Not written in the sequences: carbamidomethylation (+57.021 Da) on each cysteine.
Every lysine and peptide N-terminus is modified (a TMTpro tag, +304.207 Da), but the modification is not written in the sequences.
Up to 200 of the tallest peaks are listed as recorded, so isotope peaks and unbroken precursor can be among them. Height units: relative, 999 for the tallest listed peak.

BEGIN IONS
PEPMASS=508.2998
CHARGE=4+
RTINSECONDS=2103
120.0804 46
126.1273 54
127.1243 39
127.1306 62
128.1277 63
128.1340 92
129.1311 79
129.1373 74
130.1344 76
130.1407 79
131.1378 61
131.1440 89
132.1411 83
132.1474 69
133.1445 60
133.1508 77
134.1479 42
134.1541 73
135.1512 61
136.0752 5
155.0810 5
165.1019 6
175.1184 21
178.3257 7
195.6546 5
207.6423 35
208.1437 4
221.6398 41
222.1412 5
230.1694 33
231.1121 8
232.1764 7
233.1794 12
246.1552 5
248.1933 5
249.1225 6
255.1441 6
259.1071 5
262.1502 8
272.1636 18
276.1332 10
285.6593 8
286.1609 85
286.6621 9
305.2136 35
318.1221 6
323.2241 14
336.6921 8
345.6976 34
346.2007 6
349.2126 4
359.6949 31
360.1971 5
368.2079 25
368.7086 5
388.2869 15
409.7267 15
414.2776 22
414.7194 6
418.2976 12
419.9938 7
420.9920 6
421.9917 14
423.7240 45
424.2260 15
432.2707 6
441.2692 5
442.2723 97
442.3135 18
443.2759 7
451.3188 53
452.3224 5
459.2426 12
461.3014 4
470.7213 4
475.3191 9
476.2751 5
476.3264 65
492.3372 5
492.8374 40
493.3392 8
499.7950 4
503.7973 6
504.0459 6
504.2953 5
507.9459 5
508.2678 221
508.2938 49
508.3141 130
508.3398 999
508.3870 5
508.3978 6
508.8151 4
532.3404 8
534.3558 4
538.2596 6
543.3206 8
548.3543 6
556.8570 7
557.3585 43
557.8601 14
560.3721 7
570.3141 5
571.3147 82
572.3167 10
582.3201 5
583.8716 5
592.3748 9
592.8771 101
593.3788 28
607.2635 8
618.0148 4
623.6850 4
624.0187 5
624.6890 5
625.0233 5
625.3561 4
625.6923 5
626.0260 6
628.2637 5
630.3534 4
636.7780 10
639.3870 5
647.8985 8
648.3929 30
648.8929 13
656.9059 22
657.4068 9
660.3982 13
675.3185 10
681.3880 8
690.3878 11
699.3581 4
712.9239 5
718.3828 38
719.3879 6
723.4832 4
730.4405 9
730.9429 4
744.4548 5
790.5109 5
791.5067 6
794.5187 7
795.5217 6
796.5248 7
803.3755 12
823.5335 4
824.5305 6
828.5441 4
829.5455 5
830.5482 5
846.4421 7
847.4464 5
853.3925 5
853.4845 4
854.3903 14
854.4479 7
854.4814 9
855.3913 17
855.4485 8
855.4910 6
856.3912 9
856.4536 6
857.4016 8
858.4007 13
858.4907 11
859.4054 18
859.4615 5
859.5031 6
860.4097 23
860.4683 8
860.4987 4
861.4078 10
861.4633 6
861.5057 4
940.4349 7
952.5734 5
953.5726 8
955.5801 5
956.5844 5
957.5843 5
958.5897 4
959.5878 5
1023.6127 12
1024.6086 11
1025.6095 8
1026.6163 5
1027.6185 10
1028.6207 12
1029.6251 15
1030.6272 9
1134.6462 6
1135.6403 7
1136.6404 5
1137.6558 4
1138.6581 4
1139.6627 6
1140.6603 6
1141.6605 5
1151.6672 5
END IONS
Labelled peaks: y1 +K 451.32, y2++ +K 442.31, y3++ +T 492.84, y4++ +E 557.36, y5++ +A 592.88, y6++ +Q 656.91, y7++ +F 730.44, b1 +H 442.27, b1++ 221.64, b2 +E 571.31, b2++ 286.16, b3 +F 718.38, b3++ 359.69, b4 +Q 846.44, b4++ 423.72, b5++ +A 459.24, y4-H2O++ 548.35, y5-H2O++ 583.87, y6-H2O++ 647.90, y6-NH3++ 648.39, b4-H2O++ 414.72, a1 414.28, a2 543.32, a3 690.39, parent-H2O++++ 503.80, parent-NH3++++ 504.05, internal FQ 276.13, internal TK 534.36, Imm-F 120.08, whole tag 305.21, reporter ion 126.13, reporter ion 127.12, reporter ion 127.13, reporter ion 128.13, reporter ion 128.13, reporter ion 129.13, reporter ion 129.14, reporter ion 130.13, reporter ion 130.14, reporter ion 131.14, reporter ion 131.14, reporter ion 132.14, reporter ion 132.15, reporter ion 133.14, reporter ion 133.15, reporter ion 134.15, reporter ion 134.15, reporter ion 135.15, b1++ isotope 222.14, b2++ isotope 286.66, b3++ isotope 360.20, b4++ isotope 424.23, b1 isotope 443.28, y1 isotope 452.32, y3++ isotope 493.34, parent-NH3++++ isotope 504.30, y4++ isotope 557.86, b2 isotope 572.32, y5++ isotope 593.38, y6-NH3++ isotope 648.89, y6++ isotope 657.41, b3 isotope 719.39, y7++ isotope 730.94, b4 isotope 847.45
Ranked matches:
1. HEFQAETKK - firm, 99%
Modified residues: only the fixed ones
Formula: C73[13C]21H151N17[15N]6O25
Monoisotopic mass: 2029.1778 Da
Cleavages seen: 8 of 8
Taxon: Homo sapiens
Measured neutral mass: 2029.170 Da

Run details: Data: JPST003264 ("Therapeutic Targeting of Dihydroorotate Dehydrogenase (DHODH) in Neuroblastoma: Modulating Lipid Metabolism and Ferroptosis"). The sample analysed here came from Homo sapiens. Cells lysed in SDC/SLS phase-transfer buffer, reduced, alkylated, Lys-C/trypsin digested, TMTpro 18-plex labelled, pooled, high-pH reversed-phase fractionated into 8 fractions; nano-LC C18 50 min gradient, Orbitrap Fusion Lumos DDA HCD MS2. Conditions of this sample: strain: SK-N-BE(2)C; material: cells; medium: DMEM with 10% fetal bovine serum; mixed conditions: Regorafenib vs DMSO vehicle, DHODH shRNA knockdown vs LacZ control; fraction: fraction 7. Digest: trypsin. The mass spectrometer used was Orbitrap Fusion Lumos, with HCD as the fragmentation method.